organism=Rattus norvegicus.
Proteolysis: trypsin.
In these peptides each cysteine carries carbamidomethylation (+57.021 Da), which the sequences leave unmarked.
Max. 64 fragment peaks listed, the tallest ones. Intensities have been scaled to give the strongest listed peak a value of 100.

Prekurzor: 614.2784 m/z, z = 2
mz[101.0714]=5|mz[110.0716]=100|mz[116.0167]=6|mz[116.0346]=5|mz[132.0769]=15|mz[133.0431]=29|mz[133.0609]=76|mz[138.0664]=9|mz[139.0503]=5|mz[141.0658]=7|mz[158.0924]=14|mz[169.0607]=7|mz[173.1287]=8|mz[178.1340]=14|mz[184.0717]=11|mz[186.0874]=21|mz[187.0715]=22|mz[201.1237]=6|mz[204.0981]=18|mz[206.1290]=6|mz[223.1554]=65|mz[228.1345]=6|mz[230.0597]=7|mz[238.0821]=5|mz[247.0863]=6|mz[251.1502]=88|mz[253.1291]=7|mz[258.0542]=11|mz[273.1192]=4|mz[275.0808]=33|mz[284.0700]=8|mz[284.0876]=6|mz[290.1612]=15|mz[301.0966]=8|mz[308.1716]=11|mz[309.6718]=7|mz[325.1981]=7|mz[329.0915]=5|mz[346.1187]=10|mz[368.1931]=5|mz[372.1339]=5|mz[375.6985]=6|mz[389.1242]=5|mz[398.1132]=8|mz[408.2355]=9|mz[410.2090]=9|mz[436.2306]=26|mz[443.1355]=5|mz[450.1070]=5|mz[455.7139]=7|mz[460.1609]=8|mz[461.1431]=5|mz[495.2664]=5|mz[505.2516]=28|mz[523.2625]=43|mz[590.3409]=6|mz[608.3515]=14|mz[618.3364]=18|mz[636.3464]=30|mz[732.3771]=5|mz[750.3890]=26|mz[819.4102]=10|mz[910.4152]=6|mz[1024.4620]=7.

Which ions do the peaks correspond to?
133.0609  y1 +N
204.0981  y2 +A
251.1502  b2 +HL
308.1716  b3 +G
436.2306  b4 +Q
523.2625  b5 +S
636.3464  b6 +L
750.3890  b7 +N
375.6985  b7²⁺
910.4152  b8 +C
455.7139  b8²⁺
1024.4620  b9 +N
116.0346  y1-NH3
186.0874  y2-H2O
187.0715  y2-NH3
460.1609  y4-H2O
461.1431  y4-NH3
290.1612  b3-H2O
505.2516  b5-H2O
253.1291  b5-H2O²⁺
618.3364  b6-H2O
309.6718  b6-H2O²⁺
732.3771  b7-H2O
223.1554  a2
408.2355  a4
495.2664  a5
608.3515  a6
173.1287  internal SL-CO
201.1237  internal SL
228.1345  internal LN
247.0863  internal NC-CO
273.1192  internal GQS
275.0808  internal NC
346.1187  internal CNA
389.1242  internal NCN
101.0714  Q immonium
110.0716  H immonium
133.0431  C(cam) immonium

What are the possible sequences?
HLGQSLNCNAN
Probability: 0.99
Runners-up: nothing close

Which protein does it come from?
T-kininogen 1 (Map1, P01048), residues 343 to 353 (shared; other genes: 4).

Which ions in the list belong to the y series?
y1 and y2.